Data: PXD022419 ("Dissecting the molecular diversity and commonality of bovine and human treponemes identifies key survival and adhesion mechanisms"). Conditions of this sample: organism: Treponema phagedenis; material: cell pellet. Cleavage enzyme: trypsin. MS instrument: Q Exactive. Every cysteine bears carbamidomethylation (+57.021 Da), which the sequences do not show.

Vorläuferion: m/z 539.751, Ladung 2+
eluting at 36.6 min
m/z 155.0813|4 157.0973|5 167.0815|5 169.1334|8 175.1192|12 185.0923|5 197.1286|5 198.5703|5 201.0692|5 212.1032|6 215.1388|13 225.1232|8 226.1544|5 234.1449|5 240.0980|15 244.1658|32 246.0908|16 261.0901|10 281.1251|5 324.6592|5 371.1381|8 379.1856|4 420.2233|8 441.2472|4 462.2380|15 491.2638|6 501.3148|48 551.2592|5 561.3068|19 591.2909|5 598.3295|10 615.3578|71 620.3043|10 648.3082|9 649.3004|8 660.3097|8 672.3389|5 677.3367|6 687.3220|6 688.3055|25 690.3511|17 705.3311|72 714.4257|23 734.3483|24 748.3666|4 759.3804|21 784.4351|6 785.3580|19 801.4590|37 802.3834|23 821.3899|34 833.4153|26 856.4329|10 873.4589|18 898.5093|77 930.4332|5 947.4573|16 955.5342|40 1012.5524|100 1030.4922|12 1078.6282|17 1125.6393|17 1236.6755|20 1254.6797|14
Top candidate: MNVNEAWSK
Estimated probability: 90%
Lower-ranked matches: -
Molecular formula: C46H71N13O15S | Intensity explained: 11% | Bond coverage: 7 of 8 | Observed mass: 1077.487 Da | Order taken from the database: S8-K9
Matched peaks:
m/z 155.0813|4 [?] 157.0973|5 [?] 167.0815|5 [?] 169.1334|8 [?] 175.1192|12 [?] 185.0923|5 [?] 197.1286|5 [?] 198.5703|5 [?] 201.0692|5 [?] 212.1032|6 [?] 215.1388|13 [?] 225.1232|8 [?] 226.1544|5 [?] 234.1449|5 [y(2)] 240.0980|15 [?] 244.1658|32 [?] 246.0908|16 [b(2)] 261.0901|10 [?] 281.1251|5 [?] 324.6592|5 [?] 371.1381|8 [?] 379.1856|4 [?] 420.2233|8 [y(3)] 441.2472|4 [?] 462.2380|15 [?] 491.2638|6 [y(4)] 501.3148|48 [?] 551.2592|5 [?] 561.3068|19 [?] 591.2909|5 [?] 598.3295|10 [?] 615.3578|71 [?] 620.3043|10 [y(5)] 648.3082|9 [?] 649.3004|8 [?] 660.3097|8 [?] 672.3389|5 [?] 677.3367|6 [?] 687.3220|6 [?] 688.3055|25 [?] 690.3511|17 [?] 705.3311|72 [?] 714.4257|23 [?] 734.3483|24 [y(6)] 748.3666|4 [?] 759.3804|21 [?] 784.4351|6 [?] 785.3580|19 [?] 801.4590|37 [?] 802.3834|23 [?] 821.3899|34 [?] 833.4153|26 [y(7)] 856.4329|10 [?] 873.4589|18 [?] 898.5093|77 [?] 930.4332|5 [y(8)-NH3] 947.4573|16 [y(8)] 955.5342|40 [?] 1012.5524|100 [?] 1030.4922|12 [?] 1078.6282|17 [?] 1125.6393|17 [?] 1236.6755|20 [?] 1254.6797|14 [?]
Likely also present: GPALHDNPVELGGPSVNPTKR, charge 4, m/z 539.54; its peaks: b(2) 155.08, y(1) 175.12, y(4) 501.31, b(6) 591.29, y(5) 615.36, b(7) 705.33, y(6) 714.43, y(7) 801.46, b(8) 802.38, y(8) 898.51, y(9) 955.53, y(10) 1012.55, b(10) 1030.49, y(11) 1125.64, y(12) 1254.68